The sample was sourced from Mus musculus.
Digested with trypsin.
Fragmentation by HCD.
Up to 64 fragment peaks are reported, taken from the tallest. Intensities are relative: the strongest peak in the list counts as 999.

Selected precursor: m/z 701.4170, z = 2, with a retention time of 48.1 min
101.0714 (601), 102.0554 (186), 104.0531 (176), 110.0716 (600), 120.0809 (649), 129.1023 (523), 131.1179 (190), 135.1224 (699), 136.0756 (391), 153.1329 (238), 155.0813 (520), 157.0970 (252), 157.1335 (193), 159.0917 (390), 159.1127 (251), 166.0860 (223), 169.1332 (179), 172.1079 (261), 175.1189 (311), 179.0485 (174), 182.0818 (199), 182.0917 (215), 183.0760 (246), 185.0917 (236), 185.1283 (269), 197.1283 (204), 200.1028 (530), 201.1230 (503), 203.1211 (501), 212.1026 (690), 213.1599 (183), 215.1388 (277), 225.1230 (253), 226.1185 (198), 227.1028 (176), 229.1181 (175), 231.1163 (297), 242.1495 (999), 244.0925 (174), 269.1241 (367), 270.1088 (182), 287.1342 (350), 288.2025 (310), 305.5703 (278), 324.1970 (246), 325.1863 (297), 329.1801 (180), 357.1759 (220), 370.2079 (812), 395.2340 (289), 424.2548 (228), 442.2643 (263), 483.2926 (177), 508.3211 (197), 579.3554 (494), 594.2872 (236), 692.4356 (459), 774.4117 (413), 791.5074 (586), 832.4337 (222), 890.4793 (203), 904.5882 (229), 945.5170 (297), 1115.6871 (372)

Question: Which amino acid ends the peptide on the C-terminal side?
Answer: K, lysine.

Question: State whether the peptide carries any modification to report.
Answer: Yes - a heavy SILAC label on K14.

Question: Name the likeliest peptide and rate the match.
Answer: QASPNIVIALAGNK(+6.02)
Probability correct: 90%

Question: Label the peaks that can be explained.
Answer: 242.1495 -> int LAG | 135.1224 -> y1-H2O | 101.0714 -> a1 | 791.5074 -> y8 | 200.1028 -> b2 | 579.3554 -> y6 | 692.4356 -> y7 | 1115.6871 -> y11 | 269.1241 -> b3-H2O | 287.1342 -> b3 | 325.1863 -> int PNI | 395.2340 -> y4 | 172.1079 -> a2 | 324.1970 -> y3 | 183.0760 -> b2-NH3 | 153.1329 -> y1 | 594.2872 -> b6-NH3 | 904.5882 -> y9 | 424.2548 -> int PNIV | 182.0917 -> b2-H2O | 508.3211 -> y5 | 270.1088 -> b3-NH3